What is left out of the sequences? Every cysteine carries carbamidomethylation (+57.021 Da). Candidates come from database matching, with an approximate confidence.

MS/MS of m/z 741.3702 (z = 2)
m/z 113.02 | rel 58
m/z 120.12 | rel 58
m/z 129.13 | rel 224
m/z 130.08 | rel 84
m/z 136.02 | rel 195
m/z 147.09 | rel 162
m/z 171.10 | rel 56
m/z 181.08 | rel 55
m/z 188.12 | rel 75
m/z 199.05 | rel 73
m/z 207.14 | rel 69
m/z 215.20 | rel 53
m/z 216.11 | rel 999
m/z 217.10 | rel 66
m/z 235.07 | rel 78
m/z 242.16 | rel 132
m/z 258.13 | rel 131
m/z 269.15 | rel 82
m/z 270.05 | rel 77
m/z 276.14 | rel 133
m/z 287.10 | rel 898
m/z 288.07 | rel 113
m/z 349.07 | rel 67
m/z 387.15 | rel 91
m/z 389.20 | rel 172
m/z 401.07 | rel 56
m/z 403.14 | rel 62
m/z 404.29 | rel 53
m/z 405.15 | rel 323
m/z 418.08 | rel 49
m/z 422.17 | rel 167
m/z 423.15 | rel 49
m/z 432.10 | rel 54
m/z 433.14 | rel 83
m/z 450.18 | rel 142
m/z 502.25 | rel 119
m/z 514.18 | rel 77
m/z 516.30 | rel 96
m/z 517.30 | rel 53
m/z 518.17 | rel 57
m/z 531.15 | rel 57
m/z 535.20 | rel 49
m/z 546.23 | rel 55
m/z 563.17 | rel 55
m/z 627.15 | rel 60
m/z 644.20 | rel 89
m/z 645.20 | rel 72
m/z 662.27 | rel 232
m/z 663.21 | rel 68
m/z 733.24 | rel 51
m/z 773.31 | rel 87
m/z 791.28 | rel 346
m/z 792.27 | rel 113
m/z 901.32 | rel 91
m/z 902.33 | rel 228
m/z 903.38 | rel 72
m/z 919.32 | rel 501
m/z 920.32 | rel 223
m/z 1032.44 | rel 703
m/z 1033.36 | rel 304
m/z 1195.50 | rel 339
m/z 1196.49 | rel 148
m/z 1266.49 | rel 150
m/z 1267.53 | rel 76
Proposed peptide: TNAYLQECLLEK
Posterior probability: 99%
Modifications: only the fixed ones | Intensity explained: 79% | Cleavages seen: 10 of 11 | Source protein: QKR58E-1 (qkr58E-1, O44435) | Location: 58-69 | Species: Drosophila melanogaster | Residues the ladder does not order: T1-N2
Peak assignments:
* 216.11 = b2
* 287.10 = b3
* 1032.44 = y8
* 919.32 = y7
* 791.28 = y6
* 1195.50 = y9
* 1033.36 = y8 isotope
* 662.27 = y5
* 902.33 = y7-NH3
* 129.13 = y1-H2O
* 920.32 = y7 isotope
* 136.02 = immonium Y
* 389.20 = y3
* 422.17 = a4
* 147.09 = y1
* 1266.49 = y10
* 1196.49 = y9 isotope
* 450.18 = b4
* 276.14 = y2
* 258.13 = y2-H2O
* 502.25 = y4
* 792.27 = y6 isotope
* 901.32 = y7-H2O
* 387.15 = y6-H2O 2+
* 644.20 = y5-H2O
* 773.31 = y6-H2O
* 433.14 = b4-NH3
* 269.15 = b3-H2O
* 1267.53 = y10 isotope
* 188.12 = a2
* 199.05 = b2-NH3
* 903.38 = y7-NH3 isotope
* 663.21 = y5 isotope
* 563.17 = b5
* 546.23 = b5-NH3
* 432.10 = b4-H2O
* 535.20 = a5

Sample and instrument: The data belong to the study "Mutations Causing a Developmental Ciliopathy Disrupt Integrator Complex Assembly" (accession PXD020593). Species in the dataset: Drosophila melanogaster and Homo sapiens. Sample details: strain: S2. Proteolysis: trypsin. The spectra were recorded on Orbitrap Fusion. Fragment m/z values are accurate only to about 0.5.